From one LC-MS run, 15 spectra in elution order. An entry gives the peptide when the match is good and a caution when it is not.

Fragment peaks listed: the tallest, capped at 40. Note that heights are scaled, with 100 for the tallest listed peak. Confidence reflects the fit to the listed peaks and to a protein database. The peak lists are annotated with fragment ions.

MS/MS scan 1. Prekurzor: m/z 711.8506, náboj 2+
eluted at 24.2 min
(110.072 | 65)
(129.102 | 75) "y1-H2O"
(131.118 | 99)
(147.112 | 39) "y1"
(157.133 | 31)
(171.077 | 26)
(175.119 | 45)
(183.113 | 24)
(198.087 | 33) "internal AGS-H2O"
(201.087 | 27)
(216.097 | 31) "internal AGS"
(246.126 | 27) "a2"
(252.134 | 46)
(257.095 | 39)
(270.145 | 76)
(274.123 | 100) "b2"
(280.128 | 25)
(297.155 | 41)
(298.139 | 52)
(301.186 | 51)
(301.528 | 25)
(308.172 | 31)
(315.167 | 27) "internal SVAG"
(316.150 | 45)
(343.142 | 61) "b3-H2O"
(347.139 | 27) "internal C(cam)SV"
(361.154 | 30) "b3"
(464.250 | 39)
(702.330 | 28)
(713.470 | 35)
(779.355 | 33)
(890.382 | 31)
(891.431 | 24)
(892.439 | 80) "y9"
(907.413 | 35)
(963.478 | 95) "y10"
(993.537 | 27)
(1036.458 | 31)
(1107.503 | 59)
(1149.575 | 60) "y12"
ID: LC(cam)SVAGSTSAQN(deam)VK (moderate); alternatively LC(cam)SVAGSTSAQ(deam)NVK (very weak)

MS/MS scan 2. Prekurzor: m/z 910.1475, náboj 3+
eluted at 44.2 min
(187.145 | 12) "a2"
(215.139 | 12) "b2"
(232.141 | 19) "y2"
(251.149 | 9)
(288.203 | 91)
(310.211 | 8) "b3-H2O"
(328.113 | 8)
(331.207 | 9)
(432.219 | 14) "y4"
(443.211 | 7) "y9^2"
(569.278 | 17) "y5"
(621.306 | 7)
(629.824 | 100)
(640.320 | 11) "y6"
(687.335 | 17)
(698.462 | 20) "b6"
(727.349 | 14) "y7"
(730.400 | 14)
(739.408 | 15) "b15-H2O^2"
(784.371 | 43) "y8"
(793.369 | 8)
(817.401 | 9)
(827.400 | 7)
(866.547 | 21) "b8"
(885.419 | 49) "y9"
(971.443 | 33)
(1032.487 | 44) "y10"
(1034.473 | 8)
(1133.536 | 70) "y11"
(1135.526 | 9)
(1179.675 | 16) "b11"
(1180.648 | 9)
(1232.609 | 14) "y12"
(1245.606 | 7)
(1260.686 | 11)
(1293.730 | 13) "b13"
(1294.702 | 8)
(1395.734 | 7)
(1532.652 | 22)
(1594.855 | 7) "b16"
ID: LTLTIRPAPTDGGTTVTFTGSAHAEGR picked at isotope +1 (very strong)
Mods: none
Formula: C117H191N35O40
Residues whose order the peaks leave open: L1-T2, L3-R6, P7-A8, P9-D11, A24-E25, G26-R27

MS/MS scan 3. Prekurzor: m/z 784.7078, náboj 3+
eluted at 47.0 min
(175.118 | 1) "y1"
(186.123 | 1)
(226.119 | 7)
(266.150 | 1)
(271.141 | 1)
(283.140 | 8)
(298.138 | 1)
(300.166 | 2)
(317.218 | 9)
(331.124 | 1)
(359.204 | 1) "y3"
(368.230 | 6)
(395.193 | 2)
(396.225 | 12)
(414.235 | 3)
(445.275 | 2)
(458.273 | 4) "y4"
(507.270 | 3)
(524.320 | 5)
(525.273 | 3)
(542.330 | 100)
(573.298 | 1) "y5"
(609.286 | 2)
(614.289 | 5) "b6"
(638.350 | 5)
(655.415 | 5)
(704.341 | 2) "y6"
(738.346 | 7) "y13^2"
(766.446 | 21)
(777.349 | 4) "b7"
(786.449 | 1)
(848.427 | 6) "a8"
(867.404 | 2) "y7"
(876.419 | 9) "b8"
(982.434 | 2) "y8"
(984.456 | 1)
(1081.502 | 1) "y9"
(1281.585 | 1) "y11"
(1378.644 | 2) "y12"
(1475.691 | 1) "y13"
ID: RGGEVDYVPPAEVDYMDVSPR picked at isotope +1 (very strong)
Mods: none
Formula: C102H155N27O35S
Source protein: DNA-directed RNA polymerase beta subunit (rpoB, A0MYV7)
Residues whose order the peaks leave open: R1-D6, A11-E12, S19-P20

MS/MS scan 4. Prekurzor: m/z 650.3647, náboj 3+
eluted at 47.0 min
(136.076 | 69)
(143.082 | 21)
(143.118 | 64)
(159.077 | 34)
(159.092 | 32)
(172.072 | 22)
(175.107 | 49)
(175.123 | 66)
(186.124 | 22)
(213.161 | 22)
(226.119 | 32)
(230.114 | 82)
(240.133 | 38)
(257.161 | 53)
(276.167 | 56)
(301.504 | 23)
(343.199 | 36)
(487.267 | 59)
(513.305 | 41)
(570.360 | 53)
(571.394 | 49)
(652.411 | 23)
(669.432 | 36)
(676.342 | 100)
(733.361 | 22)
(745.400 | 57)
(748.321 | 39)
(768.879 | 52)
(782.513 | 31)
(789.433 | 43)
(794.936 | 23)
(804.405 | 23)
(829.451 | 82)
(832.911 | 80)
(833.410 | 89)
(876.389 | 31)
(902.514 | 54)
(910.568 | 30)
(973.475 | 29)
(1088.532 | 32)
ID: unassigned

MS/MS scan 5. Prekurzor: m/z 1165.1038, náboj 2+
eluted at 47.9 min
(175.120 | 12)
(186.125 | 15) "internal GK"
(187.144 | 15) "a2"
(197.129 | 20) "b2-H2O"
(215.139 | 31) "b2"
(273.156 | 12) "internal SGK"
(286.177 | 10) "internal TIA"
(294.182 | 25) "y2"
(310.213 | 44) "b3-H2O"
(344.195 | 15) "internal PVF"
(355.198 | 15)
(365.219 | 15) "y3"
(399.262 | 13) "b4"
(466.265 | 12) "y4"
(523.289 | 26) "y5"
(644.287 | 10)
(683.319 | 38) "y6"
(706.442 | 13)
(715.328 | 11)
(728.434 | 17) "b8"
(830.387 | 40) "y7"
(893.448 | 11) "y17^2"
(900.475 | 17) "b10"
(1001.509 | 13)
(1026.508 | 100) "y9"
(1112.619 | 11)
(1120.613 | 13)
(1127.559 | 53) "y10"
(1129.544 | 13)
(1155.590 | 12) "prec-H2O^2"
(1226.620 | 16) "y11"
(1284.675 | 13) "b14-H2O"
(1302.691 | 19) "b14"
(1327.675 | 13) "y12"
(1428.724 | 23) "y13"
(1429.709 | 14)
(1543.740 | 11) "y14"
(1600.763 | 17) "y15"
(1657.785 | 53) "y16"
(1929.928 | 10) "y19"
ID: ITIASGKGGDTTVTPVFC(cam)GTAFK picked at isotope +1 (very strong)
Mods: carbamidomethylation on C18
Formula: C103H166N26O33S
Source protein: Elongation factor G (fusA, A0ABY6IAE1)
Residues whose order the peaks leave open: I1-T2, I3-A4, S5-G6, P15-V16, F22-K23

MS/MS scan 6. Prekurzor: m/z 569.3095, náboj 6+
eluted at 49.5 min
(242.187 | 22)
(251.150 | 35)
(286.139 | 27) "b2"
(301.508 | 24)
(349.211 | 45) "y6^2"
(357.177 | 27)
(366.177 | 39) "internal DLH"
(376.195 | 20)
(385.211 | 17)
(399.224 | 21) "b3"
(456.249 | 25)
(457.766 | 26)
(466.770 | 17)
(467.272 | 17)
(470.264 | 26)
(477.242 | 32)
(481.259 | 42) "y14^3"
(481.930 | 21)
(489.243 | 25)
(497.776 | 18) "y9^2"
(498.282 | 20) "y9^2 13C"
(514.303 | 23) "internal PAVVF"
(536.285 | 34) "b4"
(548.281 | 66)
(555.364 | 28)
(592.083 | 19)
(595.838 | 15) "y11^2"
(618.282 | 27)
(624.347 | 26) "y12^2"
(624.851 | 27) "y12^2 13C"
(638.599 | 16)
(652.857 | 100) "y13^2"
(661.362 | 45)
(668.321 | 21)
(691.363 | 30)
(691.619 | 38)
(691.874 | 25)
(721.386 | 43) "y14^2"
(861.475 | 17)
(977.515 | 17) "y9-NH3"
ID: (cam)-IDLHLPDADGPRPAVVFVHGGPVPAEARPTPR (very weak)

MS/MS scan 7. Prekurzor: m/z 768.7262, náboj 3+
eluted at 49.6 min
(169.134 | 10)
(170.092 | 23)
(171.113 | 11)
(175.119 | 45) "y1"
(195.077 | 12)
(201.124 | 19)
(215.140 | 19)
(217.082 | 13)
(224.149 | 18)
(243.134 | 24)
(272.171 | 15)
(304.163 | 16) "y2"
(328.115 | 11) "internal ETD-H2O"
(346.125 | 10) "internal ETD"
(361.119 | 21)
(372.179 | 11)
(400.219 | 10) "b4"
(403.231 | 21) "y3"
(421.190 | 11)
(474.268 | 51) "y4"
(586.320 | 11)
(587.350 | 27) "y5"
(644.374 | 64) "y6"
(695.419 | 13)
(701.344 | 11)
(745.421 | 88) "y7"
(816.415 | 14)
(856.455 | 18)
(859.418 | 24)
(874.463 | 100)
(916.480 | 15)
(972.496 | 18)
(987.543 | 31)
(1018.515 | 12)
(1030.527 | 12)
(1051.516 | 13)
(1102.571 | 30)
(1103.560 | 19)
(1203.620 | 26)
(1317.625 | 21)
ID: AAKESIDVGLETDIDTGLAVER picked at isotope +2 (strong)
Mods: none
Formula: C97H164N26O38
Residues whose order the peaks leave open: A1-E4, S5-D15

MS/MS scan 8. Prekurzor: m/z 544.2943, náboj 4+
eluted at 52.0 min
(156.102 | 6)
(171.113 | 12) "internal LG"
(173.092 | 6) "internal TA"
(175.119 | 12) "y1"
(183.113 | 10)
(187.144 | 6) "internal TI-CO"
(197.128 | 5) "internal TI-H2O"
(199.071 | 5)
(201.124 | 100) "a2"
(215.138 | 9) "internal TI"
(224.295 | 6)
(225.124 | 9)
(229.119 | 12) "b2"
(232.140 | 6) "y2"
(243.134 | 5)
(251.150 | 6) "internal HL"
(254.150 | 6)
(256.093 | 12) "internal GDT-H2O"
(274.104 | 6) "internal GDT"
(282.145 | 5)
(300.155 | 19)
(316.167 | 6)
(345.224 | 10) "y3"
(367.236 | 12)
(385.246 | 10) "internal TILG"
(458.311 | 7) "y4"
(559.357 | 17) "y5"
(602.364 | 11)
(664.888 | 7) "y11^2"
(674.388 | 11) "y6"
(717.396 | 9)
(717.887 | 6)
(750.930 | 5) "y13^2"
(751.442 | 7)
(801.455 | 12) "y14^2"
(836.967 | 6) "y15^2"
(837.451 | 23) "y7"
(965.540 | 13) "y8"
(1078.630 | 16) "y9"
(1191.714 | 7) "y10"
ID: DLGDTATTAHLLKYDTILGR (very strong)
Mods: none
Formula: C95H156N26O32
Mass error: +4.7 ppm
Source protein: Type I glyceraldehyde-3-phosphate dehydrogenase (gap, A0ABY6I3E6)
Residues whose order the peaks leave open: D1-L2, G3-T5, T8-A9

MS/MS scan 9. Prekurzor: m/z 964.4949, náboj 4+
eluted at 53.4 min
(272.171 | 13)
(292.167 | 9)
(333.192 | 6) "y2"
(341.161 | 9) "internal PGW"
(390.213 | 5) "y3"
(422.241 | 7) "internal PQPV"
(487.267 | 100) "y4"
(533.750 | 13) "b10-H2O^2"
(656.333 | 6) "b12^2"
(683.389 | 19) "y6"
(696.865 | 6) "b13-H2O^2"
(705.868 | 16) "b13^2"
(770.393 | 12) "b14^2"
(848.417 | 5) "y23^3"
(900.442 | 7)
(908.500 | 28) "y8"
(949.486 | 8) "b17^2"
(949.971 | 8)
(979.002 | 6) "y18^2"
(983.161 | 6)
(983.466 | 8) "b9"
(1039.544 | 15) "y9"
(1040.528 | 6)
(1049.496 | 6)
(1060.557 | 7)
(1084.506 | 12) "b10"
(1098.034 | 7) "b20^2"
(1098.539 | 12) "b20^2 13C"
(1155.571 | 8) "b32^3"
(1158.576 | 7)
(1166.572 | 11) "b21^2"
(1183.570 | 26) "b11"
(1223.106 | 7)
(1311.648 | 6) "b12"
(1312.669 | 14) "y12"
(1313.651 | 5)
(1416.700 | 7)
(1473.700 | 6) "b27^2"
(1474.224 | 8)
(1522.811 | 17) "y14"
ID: VPNERDNASTVKVEINMPAEHPLSSVMPQPVPGWK picked at isotope +1 (moderate); alternatively VPNERDNASTVKVEIN(deam)MPAEHPLSSVMPQPVPGWK (very weak)

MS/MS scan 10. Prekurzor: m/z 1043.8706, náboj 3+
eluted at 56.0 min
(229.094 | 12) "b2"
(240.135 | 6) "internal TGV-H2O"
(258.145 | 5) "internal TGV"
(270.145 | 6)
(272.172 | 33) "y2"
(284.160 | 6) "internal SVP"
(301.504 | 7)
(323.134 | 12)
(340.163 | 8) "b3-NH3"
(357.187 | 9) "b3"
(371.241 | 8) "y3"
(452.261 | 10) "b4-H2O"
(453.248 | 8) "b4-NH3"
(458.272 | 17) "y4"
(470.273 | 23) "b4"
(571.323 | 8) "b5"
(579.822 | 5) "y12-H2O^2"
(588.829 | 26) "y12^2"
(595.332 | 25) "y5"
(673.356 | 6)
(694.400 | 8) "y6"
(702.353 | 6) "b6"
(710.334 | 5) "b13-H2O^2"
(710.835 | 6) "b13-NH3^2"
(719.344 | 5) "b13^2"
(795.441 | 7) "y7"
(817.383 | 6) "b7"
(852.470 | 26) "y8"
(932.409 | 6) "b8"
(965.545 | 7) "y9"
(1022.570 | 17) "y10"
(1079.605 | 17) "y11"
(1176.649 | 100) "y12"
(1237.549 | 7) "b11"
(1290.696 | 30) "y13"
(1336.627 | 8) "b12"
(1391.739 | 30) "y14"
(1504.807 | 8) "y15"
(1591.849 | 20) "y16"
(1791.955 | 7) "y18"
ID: NNKLTMDDFTGVTVSLTNPGGLGTVHSVPR picked at isotope +2 (very strong)
Mods: none
Formula: C134H219N39O45S
Source protein: Multifunctional oxoglutarate decarboxylase/oxoglutarate dehydrogenase thiamine pyrophosphate-binding subunit/dihydrolipoyllysine-residue succinyltransferase subunit (OGH68_24680, A0ABY6IBF5)
Residues whose order the peaks leave open: F9-G11, P29-R30

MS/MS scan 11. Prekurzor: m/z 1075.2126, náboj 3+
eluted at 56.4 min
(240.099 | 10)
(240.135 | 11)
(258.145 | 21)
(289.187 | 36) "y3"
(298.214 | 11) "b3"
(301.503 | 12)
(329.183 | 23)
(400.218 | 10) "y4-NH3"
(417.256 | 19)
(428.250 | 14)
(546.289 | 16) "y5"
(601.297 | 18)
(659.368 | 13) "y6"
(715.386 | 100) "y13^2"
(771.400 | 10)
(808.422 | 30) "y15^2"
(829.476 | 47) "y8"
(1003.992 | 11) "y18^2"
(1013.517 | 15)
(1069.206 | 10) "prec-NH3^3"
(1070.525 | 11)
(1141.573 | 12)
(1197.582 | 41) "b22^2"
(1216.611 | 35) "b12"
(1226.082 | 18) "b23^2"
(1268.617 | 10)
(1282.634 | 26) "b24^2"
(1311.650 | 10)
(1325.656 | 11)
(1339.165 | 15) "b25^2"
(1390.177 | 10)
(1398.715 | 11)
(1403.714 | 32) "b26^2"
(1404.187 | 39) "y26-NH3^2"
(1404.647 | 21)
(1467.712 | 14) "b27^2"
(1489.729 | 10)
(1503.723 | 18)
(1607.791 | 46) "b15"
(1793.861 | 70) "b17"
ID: ALLTGTTEGRTDYLDADLRDTDGILEQAAK picked at isotope +1 (strong)
Mods: none
Formula: C136H224N38O52
Residues whose order the peaks leave open: A1-L3, T4-D12, Y13-D15, A16-D17, L18-D22, A28-K30

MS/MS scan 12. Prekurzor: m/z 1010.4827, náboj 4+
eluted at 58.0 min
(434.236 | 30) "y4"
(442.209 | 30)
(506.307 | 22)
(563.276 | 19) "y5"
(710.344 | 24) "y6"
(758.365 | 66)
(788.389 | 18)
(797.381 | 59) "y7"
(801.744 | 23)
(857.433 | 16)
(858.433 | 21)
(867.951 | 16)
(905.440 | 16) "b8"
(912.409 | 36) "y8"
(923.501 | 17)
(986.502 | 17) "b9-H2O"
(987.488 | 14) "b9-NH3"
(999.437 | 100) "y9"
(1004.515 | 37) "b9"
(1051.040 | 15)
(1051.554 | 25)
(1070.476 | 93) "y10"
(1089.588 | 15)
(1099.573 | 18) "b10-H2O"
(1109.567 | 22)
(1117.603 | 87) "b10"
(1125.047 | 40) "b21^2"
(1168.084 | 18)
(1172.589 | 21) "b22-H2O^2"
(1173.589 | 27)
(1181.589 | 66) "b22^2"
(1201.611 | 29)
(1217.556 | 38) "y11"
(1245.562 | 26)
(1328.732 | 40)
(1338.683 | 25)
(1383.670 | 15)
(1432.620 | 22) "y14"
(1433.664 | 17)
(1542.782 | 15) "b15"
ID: AIDATNRYVIPGGVDAHTHMELPFGGTFASDSFETGTR picked at isotope +1 (strong)
Mods: none
Formula: C177H265N49O58S
Residues whose order the peaks leave open: A1-Y8, P11-D15, A16-E21, P23-F24, G25-T27, T35-R38

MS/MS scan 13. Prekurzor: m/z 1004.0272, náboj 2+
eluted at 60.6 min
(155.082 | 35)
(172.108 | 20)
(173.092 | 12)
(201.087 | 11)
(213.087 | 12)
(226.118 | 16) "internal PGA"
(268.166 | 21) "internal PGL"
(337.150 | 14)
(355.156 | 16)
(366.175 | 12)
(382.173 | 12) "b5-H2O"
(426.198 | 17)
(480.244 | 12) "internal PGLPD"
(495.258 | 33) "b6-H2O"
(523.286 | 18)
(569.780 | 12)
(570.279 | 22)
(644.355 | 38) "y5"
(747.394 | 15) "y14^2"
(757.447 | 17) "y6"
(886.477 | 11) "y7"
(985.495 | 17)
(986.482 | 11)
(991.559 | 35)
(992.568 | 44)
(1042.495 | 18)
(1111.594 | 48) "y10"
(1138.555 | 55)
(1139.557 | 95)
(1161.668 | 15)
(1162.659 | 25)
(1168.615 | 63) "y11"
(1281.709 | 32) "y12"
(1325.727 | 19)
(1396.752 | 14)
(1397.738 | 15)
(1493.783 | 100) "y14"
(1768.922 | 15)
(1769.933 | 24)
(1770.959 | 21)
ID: SGTPGLPDLGPGAELPVC(cam)LR picked at isotope +1 (strong)
Mods: carbamidomethylation on C18
Formula: C87H144N24O28S
Source protein: Amidohydrolase (OGH68_05830, A0ABY6I5K2)
Residues whose order the peaks leave open: S1-L6, P7-D8, P11-A13, P16-R20

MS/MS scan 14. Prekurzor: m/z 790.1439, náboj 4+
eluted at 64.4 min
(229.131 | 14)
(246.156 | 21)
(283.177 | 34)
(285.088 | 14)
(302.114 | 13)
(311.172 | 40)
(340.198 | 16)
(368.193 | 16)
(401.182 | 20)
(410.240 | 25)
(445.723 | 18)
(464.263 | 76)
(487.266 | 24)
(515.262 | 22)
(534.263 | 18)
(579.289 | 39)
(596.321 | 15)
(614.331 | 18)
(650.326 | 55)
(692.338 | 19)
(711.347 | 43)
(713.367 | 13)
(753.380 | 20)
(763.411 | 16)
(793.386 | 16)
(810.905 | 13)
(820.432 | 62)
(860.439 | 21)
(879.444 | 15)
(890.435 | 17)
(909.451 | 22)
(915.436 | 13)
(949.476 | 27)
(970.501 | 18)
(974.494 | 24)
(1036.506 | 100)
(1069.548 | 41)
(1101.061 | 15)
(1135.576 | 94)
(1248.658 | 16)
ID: no confident match

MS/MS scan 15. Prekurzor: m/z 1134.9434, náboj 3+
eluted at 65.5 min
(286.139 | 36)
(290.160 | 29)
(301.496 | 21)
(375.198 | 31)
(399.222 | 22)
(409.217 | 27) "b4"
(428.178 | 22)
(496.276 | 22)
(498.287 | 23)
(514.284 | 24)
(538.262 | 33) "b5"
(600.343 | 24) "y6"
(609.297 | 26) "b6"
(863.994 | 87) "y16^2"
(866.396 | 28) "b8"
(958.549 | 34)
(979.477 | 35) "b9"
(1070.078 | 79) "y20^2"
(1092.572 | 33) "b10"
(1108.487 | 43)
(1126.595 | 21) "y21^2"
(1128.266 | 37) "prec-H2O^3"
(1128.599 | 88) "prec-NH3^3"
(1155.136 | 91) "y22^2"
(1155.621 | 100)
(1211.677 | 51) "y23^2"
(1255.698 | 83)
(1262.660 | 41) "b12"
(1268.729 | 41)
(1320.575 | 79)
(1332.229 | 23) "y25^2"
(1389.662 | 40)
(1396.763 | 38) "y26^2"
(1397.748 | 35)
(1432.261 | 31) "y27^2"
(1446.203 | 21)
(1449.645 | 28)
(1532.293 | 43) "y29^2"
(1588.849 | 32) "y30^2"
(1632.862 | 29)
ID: HSLAEAEQLLGLPAEDVRELTGKLTEATGPVR picked at isotope +2 (strong)
Mods: none
Formula: C147H246N42O50
Residues whose order the peaks leave open: H1-S2, P13-D16, V17-E26, A27-R32

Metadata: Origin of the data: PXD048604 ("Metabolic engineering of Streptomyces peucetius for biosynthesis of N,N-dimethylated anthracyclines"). Sample: Streptomyces peucetius subsp. caesius. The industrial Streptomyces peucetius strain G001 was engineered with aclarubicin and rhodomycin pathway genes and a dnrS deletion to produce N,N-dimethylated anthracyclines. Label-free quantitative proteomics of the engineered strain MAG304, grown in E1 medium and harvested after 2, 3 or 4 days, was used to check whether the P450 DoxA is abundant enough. The proteins had been digested by trypsin. For these measurements the instrument was Q Exactive HF and fragmentation was done by HCD.